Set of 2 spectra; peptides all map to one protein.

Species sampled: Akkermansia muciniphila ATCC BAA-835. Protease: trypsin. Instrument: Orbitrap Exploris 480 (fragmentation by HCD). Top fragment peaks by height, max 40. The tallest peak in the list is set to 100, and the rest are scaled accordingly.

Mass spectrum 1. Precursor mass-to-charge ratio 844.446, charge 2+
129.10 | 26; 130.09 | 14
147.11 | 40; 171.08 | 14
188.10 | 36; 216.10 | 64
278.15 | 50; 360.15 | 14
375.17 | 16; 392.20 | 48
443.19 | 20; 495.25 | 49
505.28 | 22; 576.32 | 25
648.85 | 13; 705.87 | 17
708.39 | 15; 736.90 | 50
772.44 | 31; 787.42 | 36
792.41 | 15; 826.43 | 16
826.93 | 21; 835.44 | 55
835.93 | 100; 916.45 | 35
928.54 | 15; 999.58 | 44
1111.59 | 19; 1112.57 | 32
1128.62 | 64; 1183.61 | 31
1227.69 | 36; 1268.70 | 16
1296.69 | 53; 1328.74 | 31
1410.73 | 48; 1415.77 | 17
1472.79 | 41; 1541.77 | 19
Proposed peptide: NTGSTVEARPVALNMK
ID confidence: high
Ions assigned: y1 147.11 | y2 278.15 | y3 392.20 | y4 505.28 | y5 576.32 | y7 772.44 | y8 928.54 | y9 999.58 | y10 1128.62 | y11 1227.69 | y12 1328.74 | y13 1415.77 | y13++ 708.39 | y14 1472.79 | y14++ 736.90 | y15++ 787.42 | b2 216.10 | b4 360.15 | b9 916.45 | b11 1112.57 | b12 1183.61 | b13 1296.69 | b13++ 648.85 | b14 1410.73 | b14++ 705.87 | b15 1541.77 | y1-H2O 129.10 | y1-NH3 130.09 | y3-NH3 375.17 | y10-NH3 1111.59 | b5-H2O 443.19 | a2 188.10 | a13 1268.70 | prec-H2O++ 835.44 | prec-NH3++ 835.93

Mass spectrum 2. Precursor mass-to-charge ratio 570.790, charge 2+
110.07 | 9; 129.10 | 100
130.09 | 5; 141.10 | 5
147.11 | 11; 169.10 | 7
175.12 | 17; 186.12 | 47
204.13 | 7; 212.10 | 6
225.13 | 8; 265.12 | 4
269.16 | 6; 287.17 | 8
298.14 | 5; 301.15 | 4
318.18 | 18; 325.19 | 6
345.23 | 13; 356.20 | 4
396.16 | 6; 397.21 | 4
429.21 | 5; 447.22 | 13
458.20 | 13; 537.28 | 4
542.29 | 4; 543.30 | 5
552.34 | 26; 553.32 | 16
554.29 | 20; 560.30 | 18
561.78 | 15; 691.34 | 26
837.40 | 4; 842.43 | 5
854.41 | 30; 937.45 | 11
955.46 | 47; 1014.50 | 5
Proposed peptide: GKTYMLENGK
ID confidence: high
Ions assigned: y1 147.11 | y2 204.13 | y3 318.18 | y4 447.22 | y5 560.30 | y6 691.34 | y7 854.41 | y8 955.46 | b2 186.12 | b3 287.17 | b8 937.45 | y1-H2O 129.10 | y1-NH3 130.09 | y3-NH3 301.15 | y4-H2O 429.21 | b2-NH3 169.10 | b3-H2O 269.16 | prec-H2O++ 561.78 | internal TY 265.12

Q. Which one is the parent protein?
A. Redoxin domain protein (Amuc_0378, B2UNA5).

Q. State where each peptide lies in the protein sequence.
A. NTGSTVEARPVALNMK (27-42), GKTYMLENGK (97-106).

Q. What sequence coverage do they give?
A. Of 230 residues, they cover 26 (11%).